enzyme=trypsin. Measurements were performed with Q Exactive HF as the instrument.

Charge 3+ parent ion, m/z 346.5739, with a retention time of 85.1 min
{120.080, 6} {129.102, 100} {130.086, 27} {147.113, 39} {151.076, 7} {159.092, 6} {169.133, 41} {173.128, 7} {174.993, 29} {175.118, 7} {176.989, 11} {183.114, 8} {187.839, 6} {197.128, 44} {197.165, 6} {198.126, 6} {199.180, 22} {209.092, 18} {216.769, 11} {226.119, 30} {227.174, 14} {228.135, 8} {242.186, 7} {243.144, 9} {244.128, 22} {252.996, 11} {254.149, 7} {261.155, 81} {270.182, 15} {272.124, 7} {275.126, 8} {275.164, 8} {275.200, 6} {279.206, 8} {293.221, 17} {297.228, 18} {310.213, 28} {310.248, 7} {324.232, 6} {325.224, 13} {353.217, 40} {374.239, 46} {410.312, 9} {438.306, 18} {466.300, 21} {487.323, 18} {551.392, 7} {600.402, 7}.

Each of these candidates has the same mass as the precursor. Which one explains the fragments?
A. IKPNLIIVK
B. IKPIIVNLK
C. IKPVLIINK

Which one? C, IKPVLIINK. Matching the b and y ions to the spectrum gives 3 for A, 3 for B and 8 for C.

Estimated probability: 99%
What each peak is: 129.102 [y1-H2O], 130.086 [y1-NH3], 147.113 [y1], 242.186 [b2], 243.144 [y2-H2O], 244.128 [y2-NH3], 261.155 [y2], 310.213 [internal-PVL], 324.232 [b6-NH3++], 325.224 [internal-KPV], 374.239 [y3], 410.312 [a4], 438.306 [b4], 487.323 [y4], 551.392 [b5], 600.402 [y5]